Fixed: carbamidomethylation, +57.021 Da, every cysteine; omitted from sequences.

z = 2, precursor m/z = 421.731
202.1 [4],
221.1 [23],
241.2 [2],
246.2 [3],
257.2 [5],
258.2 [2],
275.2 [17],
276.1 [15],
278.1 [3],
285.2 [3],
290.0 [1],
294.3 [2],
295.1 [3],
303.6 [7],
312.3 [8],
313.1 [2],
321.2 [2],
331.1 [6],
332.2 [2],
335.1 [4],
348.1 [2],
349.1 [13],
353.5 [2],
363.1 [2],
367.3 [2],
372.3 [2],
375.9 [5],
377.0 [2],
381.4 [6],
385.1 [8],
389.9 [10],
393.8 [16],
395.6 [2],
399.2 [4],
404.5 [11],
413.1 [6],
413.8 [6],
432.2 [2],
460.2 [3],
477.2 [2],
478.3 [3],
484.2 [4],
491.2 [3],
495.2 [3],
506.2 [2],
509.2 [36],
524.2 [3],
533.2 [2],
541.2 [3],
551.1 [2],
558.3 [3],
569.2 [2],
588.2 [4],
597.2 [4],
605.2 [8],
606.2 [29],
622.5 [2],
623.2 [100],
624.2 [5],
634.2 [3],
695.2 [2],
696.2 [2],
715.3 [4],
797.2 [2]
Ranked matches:
1. M(+15.99)HQALVK [strong, 90%]
PTMs: oxidation on M1 | Intensity explained: 7% | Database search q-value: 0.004 | Observed mass: 841.447 Da
Peak labels: 246.2 y(2), 558.3 y(5), 285.2 b(2), 484.2 b(4), 597.2 b(5), 257.2 a(2), 385.1 a(3)

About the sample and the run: Source organism: Bacillus subtilis subsp. subtilis NCIB 3610 = ATCC 6051 = DSM 10. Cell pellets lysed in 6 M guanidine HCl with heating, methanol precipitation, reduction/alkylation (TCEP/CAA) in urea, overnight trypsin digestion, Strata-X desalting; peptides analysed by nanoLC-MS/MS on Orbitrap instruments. Experimental condition: strain: NCIB 3610; material: pellicle biofilm cells; time: 28 h. The proteins had been digested by trypsin. Fragment ions were generated by HCD. Fragment tolerance: 0.5 m/z.